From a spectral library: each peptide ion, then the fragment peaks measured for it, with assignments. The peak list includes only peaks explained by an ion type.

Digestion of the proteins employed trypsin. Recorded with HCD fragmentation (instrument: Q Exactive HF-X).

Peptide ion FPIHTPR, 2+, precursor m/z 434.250
110.073[17] "immonium H"; 120.083[78] "immonium F"; 175.121[49] "y1"; 217.136[26] "a2"; 245.132[28] "b2"; 246.640[10] "y4-H2O^2+"; 255.646[46] "y4^2+"; 272.177[11] "y2"; 312.190[18] "y5^2+"; 351.710[19] "y6-H2O^2+";
360.715[100] "y6^2+"; 373.224[22] "y3"; 492.275[12] "y4-H2O"; 510.285[81] "y4"; 623.370[52] "y5"; 720.422[22] "y6"
Confidence: 99%

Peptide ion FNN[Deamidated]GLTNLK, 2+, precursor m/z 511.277
120.083[100] "immonium F"; 129.104[13] "y1-H2O"; 130.088[12] "y1-NH3"; 147.115[18] "y1"; 216.101[3] "TN internal"; 234.127[4] "a2"; 245.095[11] "b2-NH3"; 260.200[13] "y2"; 262.122[9] "b2"; 374.246[5] "y3";
475.294[11] "y4"; 588.378[5] "y5"; 645.401[12] "y6"; 742.423[3] "y7-H2O"; 743.409[3] "y7-NH3"; 760.430[26] "y7"; 857.450[7] "y8-NH3"; 874.475[10] "y8"
Confidence: 99%